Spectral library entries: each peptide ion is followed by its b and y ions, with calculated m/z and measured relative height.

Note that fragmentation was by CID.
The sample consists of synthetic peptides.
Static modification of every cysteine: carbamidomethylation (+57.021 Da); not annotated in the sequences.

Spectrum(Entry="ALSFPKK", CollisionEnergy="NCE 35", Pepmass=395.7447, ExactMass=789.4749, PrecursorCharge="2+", mzs=[147.1128,185.1284,260.1681,272.1605,275.2078,303.6841,322.6920,360.2262,372.2605,419.2289,516.2817,519.3289,606.3610,644.3766,719.4450], intensities=[0.032,0.208,0.002,0.055,0.008,0.079,0.003,0.115,0.138,0.005,0.004,0.121,1.000,0.025,0.014], assignment=["y1","b2","y4²⁺","b3","y2","y5²⁺","b6²⁺","y6²⁺","y3","b4","b5","y4","y5","b6","y6"])

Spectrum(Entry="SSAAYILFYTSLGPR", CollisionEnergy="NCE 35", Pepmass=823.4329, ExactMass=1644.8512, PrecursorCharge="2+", mzs=[246.1084,272.1717,317.1456,329.1932,397.2138,442.2773,480.2089,527.2900,529.3093,593.2930,630.3569,665.3637,706.3770,736.4008,793.4203,853.4454,940.4887,1016.5088,1053.5728,1117.5564,1166.6569,1204.5885,1317.6725,1329.7201,1374.6940,1400.7573,1471.7467,1471.7944,1558.8264], intensities=[0.007,0.033,0.020,0.064,0.058,0.076,0.060,0.043,0.128,0.152,0.127,0.070,0.554,0.057,0.347,0.218,1.000,0.123,0.188,0.084,0.118,0.066,0.067,0.037,0.034,0.009,0.014,0.014,0.003], assignment=["b3","y2","b4","y3","y7²⁺","y4","b5","y9²⁺","y5","b6","y6","y11²⁺","b7","y13²⁺","y7","b8","y8","b9","y9","b10","y10","b11","b12","y11","b13","y12","b14","y13","y14"])

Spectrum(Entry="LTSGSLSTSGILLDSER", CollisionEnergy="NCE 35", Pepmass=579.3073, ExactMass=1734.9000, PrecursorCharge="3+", mzs=[175.1190,196.1004,215.1390,302.1711,304.1616,310.1559,359.1925,366.6980,391.1936,423.2400,446.2245,451.7507,495.2667,506.2205,545.7906,559.3086,589.3066,619.3046,645.8486,646.3406,689.3646,732.3887,747.3883,761.3914,811.9152,834.4203,845.4727,891.4418,902.4942,989.5262,1004.5259,1090.5739,1117.6100,1230.6940,1345.7209,1432.7529], intensities=[0.048,0.004,0.069,0.021,0.050,0.088,0.034,0.312,0.163,0.053,0.065,0.065,0.102,1.000,0.233,0.660,0.072,0.773,0.082,0.082,0.079,0.374,0.066,0.177,0.039,0.039,0.197,0.056,0.024,0.028,0.144,0.003,0.058,0.001,0.001,0.002], assignment=["y1","y3²⁺","b2","b3","y2","y5²⁺","b4","y6²⁺","y3","y7²⁺","b5","y8²⁺","y9²⁺","y4","y10²⁺","b6","y11²⁺","y5","y12²⁺","b7","y13²⁺","y6","b8","y15²⁺","y16²⁺","b9","y7","b10","y8","y9","b11","y10","b12","b13","b14","b15"])

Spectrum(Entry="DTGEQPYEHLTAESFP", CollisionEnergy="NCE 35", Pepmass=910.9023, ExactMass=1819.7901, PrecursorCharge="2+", mzs=[263.1390,350.1711,403.1460,451.2243,479.2137,529.2147,531.2045,550.2507,597.2773,628.2573,636.2806,645.8037,651.2985,671.7991,709.8329,736.3204,764.3825,774.3542,779.8364,791.3206,802.8650,853.3707,853.3889,901.4414,920.3632,1030.4840,1057.4221,1170.5062,1271.5538,1290.6001,1342.5909,1418.6587,1471.6335,1547.7013,1558.6656,1705.7340,1705.7704], intensities=[0.010,0.016,0.015,0.002,0.016,0.029,0.024,0.008,0.003,0.008,0.011,0.012,0.024,0.023,0.012,0.093,0.023,0.007,0.177,0.021,0.038,1.000,1.000,0.165,0.011,0.004,0.003,0.032,0.051,0.034,0.070,0.002,0.065,0.001,0.055,0.024,0.024], assignment=["y2","y3","b4","y8²⁺","y4","b9²⁺","b5","y5","y10²⁺","b6","b11²⁺","y11²⁺","y6","b12²⁺","y12²⁺","b13²⁺","y7","y13²⁺","b14²⁺","b7","y14²⁺","b15²⁺","y15²⁺","y8","b8","y9","b9","b10","b11","y11","b12","y12","b13","y13","b14","b15","y15"])

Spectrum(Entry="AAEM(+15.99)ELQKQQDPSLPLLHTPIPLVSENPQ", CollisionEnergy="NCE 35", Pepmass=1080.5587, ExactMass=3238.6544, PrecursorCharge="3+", mzs=[358.1721,419.1595,459.2235,487.2147,523.2527,548.2021,574.2467,587.2820,644.7955,661.2861,666.3513,673.3151,693.3219,722.8934,736.8380,779.4354,786.3992,789.3447,793.3799,827.9618,883.4520,884.5038,898.4484,917.4397,954.9904,996.5360,1023.5198,1034.0597,1045.4983,1074.0437,1093.5887,1122.5701,1173.5569,1194.6365,1226.1658,1227.6385,1284.1805,1288.5837,1331.6954,1377.2307,1385.6366,1444.7794,1472.6686,1549.2974,1557.8635,1584.8159,1585.7527,1654.9163,1768.0004,1795.8895,1855.0323], intensities=[0.073,0.036,0.003,0.027,0.049,0.026,0.163,0.029,0.052,0.072,0.056,0.101,0.050,0.055,0.074,0.045,0.082,0.139,0.139,0.243,1.000,0.359,0.118,0.102,0.117,0.201,0.178,0.108,0.220,0.006,0.083,0.020,0.173,0.057,0.067,0.053,0.152,0.532,0.145,0.110,0.026,0.079,0.060,0.010,0.017,0.040,0.167,0.112,0.009,0.015,0.005], assignment=["y3","b4","b8²⁺","y4","b9²⁺","b5","y5","b10²⁺","b11²⁺","b6","y12²⁺","y6","b12²⁺","y13²⁺","b13²⁺","y14²⁺","y7","b7","b14²⁺","y15²⁺","y8","y16²⁺","b16²⁺","b8","b17²⁺","y9","b18²⁺","y19²⁺","b9","b19²⁺","y10","b20²⁺","b10","y11","y22²⁺","b22²⁺","b23²⁺","b11","y12","b25²⁺","b12","y13","b13","y27²⁺","y14","y28²⁺","b14","y15","y16","b16","y17"])

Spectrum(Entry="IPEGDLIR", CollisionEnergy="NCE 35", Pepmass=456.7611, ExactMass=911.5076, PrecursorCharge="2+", mzs=[175.1190,211.1441,258.6606,287.1714,288.2030,340.1867,351.6927,397.2082,400.2191,512.2351,516.3140,573.3355,625.3192,702.3781,738.4033,799.4308], intensities=[0.009,0.020,0.001,0.001,0.009,0.013,0.001,0.004,1.000,0.011,0.005,0.051,0.003,0.103,0.005,0.085], assignment=["y1","b2","y4²⁺","y5²⁺","y2","b3","y6²⁺","b4","y7²⁺","b5","y4","y5","b6","y6","b7","y7"])

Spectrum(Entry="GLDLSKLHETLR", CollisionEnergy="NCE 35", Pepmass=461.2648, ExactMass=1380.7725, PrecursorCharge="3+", mzs=[171.1128,175.1190,195.1290,259.6503,286.1397,288.2030,307.6790,328.1797,384.7218,389.2507,399.2238,432.7505,448.7693,486.2558,492.2853,497.2718,518.2933,548.8273,604.3377,606.3408,614.3508,655.3522,662.8828,727.4349,768.4363,864.4938,896.5312,983.5632], intensities=[0.062,0.007,0.001,0.001,0.069,0.005,0.003,0.018,0.010,0.028,0.023,0.049,0.028,0.004,0.131,0.020,0.054,0.222,0.002,1.000,0.002,0.021,0.002,0.007,0.015,0.001,0.001,0.002], assignment=["b2","y1","y3²⁺","y4²⁺","b3","y2","b6²⁺","y5²⁺","y6²⁺","y3","b4","b8²⁺","y7²⁺","b5","y8²⁺","b9²⁺","y4","y9²⁺","b11²⁺","y10²⁺","b6","y5","y11²⁺","b7","y6","b8","y7","y8"])

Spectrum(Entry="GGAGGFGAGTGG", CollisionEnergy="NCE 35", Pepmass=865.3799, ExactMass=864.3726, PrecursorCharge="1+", mzs=[234.1084,243.1088,291.1299,300.1302,362.1670,419.1885,447.1987,504.2201,566.2569,575.2573,623.2784,632.2787,680.2998,733.3264,751.3369,790.3478,808.3584], intensities=[0.001,0.002,0.033,0.031,0.096,0.954,0.222,0.185,0.650,0.693,0.365,0.339,0.831,1.000,0.514,0.482,0.059], assignment=["y3","b4","y4","b5","y5","y6","b6","b7","y7","b8","y8","b9","y9","b10","y10","b11","y11"])

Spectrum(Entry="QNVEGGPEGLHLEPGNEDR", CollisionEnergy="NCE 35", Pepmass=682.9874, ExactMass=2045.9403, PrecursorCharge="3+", mzs=[210.0979,243.1088,290.1459,342.1772,344.1565,408.6778,419.1885,465.2198,471.2198,528.2413,533.7493,585.2627,590.2529,590.2913,616.3069,618.8020,687.3057,729.3546,731.8497,760.3604,788.8712,811.3581,814.8868,816.3483,853.3925,879.4081,902.9266,929.4323,936.9216,981.4636,1066.4912,1118.5225,1179.5753,1231.6066,1236.5967,1360.6492], intensities=[0.001,0.035,0.041,0.030,0.047,0.004,0.008,0.011,0.021,0.008,0.086,0.005,0.054,0.054,0.007,0.183,0.168,0.002,0.225,0.330,1.000,0.011,0.005,0.089,0.630,0.015,0.344,0.075,0.005,0.011,0.014,0.014,0.004,0.001,0.002,0.002], assignment=["y3²⁺","b2","y2","b3","y6²⁺","y7²⁺","y3","y8²⁺","b4","b5","y9²⁺","b6","y5","y10²⁺","b12²⁺","y11²⁺","y6","b14²⁺","y13²⁺","y14²⁺","y15²⁺","b8","b16²⁺","y7","y16²⁺","b17²⁺","y17²⁺","y8","b18²⁺","b10","y9","b11","y10","b12","y11","b13"])

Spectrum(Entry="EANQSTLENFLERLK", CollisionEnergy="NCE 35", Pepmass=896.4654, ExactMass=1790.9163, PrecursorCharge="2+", mzs=[260.1969,315.1299,416.2980,443.1885,460.2716,530.2205,545.3406,581.3350,631.2682,631.8588,658.4246,675.3748,739.4041,744.3522,766.8706,796.4255,805.4930,823.4127,831.9441,873.3948,919.5359,987.4378,1048.5786,1134.5062,1161.6626,1247.5902,1262.7103,1349.7423,1376.6328,1477.8009,1532.7340,1591.8439,1645.8180,1662.8810], intensities=[0.023,0.028,0.359,0.055,0.027,0.092,0.323,0.046,0.071,0.071,0.396,0.135,0.251,0.078,0.090,0.702,0.388,0.107,0.757,0.142,1.000,0.066,0.833,0.102,0.586,0.049,0.572,0.640,0.053,0.058,0.125,0.018,0.135,0.005], assignment=["y2","b3","y3","b4","y7²⁺","b5","y4","y9²⁺","b6","y10²⁺","y5","y11²⁺","y12²⁺","b7","b13²⁺","y13²⁺","y6","b14²⁺","y14²⁺","b8","y7","b9","y8","b10","y9","b11","y10","y11","b12","y12","b13","y13","b14","y14"])

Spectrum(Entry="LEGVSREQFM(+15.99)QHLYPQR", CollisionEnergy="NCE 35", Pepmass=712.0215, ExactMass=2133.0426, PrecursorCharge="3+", mzs=[243.1339,282.1505,300.1554,303.1775,386.2034,399.2238,400.2303,407.2219,450.2327,471.2512,486.2558,523.7669,544.7689,563.2936,597.2846,618.3032,642.3569,661.3139,676.3777,682.3324,729.8433,746.8537,771.3995,786.3854,813.4366,824.9043,868.4203,899.4581,916.4434,941.4952,980.4727,1046.5265,1088.5305,1193.5619,1235.5990,1321.6205,1458.6794,1492.7002,1735.8333], intensities=[0.083,0.008,0.056,0.017,0.005,0.021,0.465,0.223,0.012,0.021,0.015,0.028,0.078,1.000,0.043,0.078,0.070,0.034,0.993,0.057,0.442,0.071,0.095,0.601,0.323,0.029,0.752,0.126,0.046,0.134,0.134,0.118,0.021,0.078,0.004,0.116,0.005,0.009,0.001], assignment=["b2","y4²⁺","b3","y2","b7²⁺","b4","y3","y6²⁺","b8²⁺","y7²⁺","b5","b9²⁺","y8²⁺","y4","b10²⁺","y9²⁺","b6","b11²⁺","y5","y10²⁺","b12²⁺","y11²⁺","b7","b13²⁺","y6","y12²⁺","y13²⁺","b8","b15²⁺","y7","b16²⁺","b9","y8","b10","y9","b11","b12","y11","y13"])

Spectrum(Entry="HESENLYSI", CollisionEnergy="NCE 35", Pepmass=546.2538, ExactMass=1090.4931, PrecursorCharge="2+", mzs=[219.1339,242.0953,267.1088,299.1168,354.1408,355.6588,382.1973,437.1905,480.7065,483.1834,495.2813,597.2263,609.3243,710.3104,738.3668,825.3989,873.3737,954.4415,960.4058], intensities=[0.482,0.001,0.005,0.005,0.003,0.014,0.248,0.241,0.900,0.015,0.022,0.028,0.015,0.421,0.001,0.002,1.000,0.001,0.256], assignment=["y2","b4²⁺","b2","b5²⁺","b3","b6²⁺","y3","b7²⁺","b8²⁺","b4","y4","b5","y5","b6","y6","y7","b7","y8","b8"])